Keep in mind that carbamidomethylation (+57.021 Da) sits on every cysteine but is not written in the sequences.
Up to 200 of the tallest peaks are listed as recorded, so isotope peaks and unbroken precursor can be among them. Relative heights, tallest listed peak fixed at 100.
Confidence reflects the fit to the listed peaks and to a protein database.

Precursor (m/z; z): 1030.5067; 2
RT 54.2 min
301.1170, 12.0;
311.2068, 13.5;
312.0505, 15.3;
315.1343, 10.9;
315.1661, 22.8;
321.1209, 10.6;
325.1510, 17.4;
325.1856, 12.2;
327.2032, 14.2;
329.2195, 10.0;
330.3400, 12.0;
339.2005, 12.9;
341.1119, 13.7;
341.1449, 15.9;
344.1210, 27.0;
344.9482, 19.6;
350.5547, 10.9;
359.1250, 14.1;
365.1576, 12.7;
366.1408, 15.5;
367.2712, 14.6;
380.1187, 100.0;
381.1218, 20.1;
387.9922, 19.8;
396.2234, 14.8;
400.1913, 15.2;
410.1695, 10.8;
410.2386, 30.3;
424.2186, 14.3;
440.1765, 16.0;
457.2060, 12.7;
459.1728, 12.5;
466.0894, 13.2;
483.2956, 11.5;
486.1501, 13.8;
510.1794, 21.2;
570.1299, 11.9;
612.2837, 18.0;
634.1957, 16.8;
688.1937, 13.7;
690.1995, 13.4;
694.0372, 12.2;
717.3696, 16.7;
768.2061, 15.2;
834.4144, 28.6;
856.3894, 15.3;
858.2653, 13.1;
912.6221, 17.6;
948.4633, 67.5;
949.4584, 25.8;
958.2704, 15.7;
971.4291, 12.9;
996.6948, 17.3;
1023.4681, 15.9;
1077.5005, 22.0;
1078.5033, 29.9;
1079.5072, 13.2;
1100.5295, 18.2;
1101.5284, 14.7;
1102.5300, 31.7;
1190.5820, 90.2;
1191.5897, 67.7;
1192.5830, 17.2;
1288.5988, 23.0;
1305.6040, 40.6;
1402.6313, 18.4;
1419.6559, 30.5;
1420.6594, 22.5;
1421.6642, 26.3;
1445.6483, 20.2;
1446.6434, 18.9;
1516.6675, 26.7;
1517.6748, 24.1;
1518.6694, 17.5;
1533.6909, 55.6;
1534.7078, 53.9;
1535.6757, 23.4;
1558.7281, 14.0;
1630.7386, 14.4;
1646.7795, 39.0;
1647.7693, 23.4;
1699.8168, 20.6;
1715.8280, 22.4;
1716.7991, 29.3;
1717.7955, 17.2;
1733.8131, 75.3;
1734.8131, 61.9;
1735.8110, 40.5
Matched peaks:
834.4144 y7
948.4633 y8 +N
1077.5005 y9 +E
1190.5820 y10 +L
1305.6040 y11 +D
1419.6559 y12 +N
1533.6909 y13 +N
1646.7795 y14 +L
1733.8131 y15 +S
327.2032 b4
1402.6313 y12-17
1516.6675 y13-17
1716.7991 y15-17
396.2234 b5-18
315.1661 int(SLN)
344.1210 int(NND)
400.1913 int(ENR)
457.2060 int(LNND)
949.4584 y8 iso1
1191.5897 y10 iso1
1192.5830 y10 iso2
1420.6594 y12 iso1
1421.6642 y12 iso2
1517.6748 y13-17 iso1
1518.6694 y13-17 iso2
1647.7693 y14 iso1
1717.7955 y15-17 iso1
1734.8131 y15 iso1
1735.8110 y15 iso2
Possible identities:
* AVGVSLNNDLENREMTLNA, 99%
Modifications: none | Formula: C84H142N26O32S | Specificity: one end was not made by the enzyme | Stretches of unproven order: A1-V4, R13-A19

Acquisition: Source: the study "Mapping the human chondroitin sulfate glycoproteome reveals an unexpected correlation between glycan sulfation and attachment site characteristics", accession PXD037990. Conditions of this sample: organism: Homo sapiens; material: urine; clinical group: healthy; extract: strong anion exchange enriched chondroitin sulfate glycopeptides. Proteolysis was carried out with trypsin. MS/MS on Orbitrap Fusion, fragmentation by HCD.